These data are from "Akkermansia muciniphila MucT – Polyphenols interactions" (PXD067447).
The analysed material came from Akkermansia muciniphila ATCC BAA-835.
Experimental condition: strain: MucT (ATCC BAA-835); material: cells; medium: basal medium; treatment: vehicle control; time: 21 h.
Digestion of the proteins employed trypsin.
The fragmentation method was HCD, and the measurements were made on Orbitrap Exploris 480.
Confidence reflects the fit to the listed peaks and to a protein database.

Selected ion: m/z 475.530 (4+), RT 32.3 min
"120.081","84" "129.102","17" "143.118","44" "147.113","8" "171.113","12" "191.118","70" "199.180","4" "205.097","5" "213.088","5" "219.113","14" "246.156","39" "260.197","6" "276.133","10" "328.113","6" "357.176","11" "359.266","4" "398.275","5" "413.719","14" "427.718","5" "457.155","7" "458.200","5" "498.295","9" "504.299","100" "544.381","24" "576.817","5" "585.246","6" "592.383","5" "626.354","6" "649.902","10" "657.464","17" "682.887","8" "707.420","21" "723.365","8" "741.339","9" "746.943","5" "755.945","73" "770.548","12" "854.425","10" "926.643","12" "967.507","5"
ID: AFGLPDDEKGVLIGKVLK - 0.99
Theoretical neutral mass: 1898.0877 Da; Explained intensity: 79%; Source protein: 2-alkenal reductase (Amuc_0669, B2UPX1); Position in protein: 271-288; Protein's organism: Akkermansia muciniphila
Peak identities: 120.081 = imm F, 129.102 = y_1-H2O, 143.118 = internal-GL-CO, 147.113 = y_1, 171.113 = internal-GL, 191.118 = a_2, 205.097 = internal-FG, 213.088 = internal-PD, 219.113 = b_2, 260.197 = y_2, 276.133 = b_3, 328.113 = internal-PDD, 359.266 = y_3, 398.275 = internal-KGVL, 457.155 = internal-PDDE, 504.299 = y_14^3, 544.381 = y_5, 649.902 = y_12^2, 657.464 = y_6, 707.420 = y_13^2, 746.943 = y_14-H2O^2, 755.945 = y_14^2, 770.548 = y_7, 926.643 = y_9